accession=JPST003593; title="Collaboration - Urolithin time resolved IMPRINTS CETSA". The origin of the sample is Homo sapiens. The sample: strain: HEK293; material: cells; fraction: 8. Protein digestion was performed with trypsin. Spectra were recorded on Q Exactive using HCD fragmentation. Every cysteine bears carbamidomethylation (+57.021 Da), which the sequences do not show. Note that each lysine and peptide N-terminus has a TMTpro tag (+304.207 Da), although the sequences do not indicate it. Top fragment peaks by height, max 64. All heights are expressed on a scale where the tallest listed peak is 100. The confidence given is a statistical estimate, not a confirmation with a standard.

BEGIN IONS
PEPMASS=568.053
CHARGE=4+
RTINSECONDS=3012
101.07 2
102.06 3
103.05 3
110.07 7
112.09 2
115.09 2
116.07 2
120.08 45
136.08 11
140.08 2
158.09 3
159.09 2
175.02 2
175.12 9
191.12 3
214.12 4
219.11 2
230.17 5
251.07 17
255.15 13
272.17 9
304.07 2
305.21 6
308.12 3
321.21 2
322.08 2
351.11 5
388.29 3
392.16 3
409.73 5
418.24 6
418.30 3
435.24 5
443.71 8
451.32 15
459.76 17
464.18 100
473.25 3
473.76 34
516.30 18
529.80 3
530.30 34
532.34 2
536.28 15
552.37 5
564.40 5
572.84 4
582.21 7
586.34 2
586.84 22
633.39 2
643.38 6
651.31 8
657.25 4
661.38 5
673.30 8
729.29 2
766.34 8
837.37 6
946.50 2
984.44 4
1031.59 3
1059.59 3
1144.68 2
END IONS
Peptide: RNENQLIIFADDTYPR, confident
Modified residues: only the fixed ones; Calculated monoisotopic mass: 2268.1823 Da; Backbone bonds with an ion: 12 of 15; From protein: Splicing factor 3B subunit 3 (SF3B3, Q15393); Protein positions: 1016-1031; Measured neutral mass: 2268.183 Da; Residues the ladder does not order: R1-N4
Fragment annotation:
101.07 immonium Q
102.06 immonium E
112.09 immonium R-NH3
120.08 immonium F
136.08 immonium Y
158.09 y1-NH3
175.12 y1
191.12 FA-CO internal
219.11 FA internal
255.15 y2-NH3
272.17 y2
305.21 cleaved tag
409.73 b4++
435.24 y3
473.76 b5++
530.30 b6++
536.28 y4
586.84 b7++
643.38 b8++
651.31 y5
766.34 y6
837.37 y7
946.50 b5
984.44 y8
1031.59 a6
1059.59 b6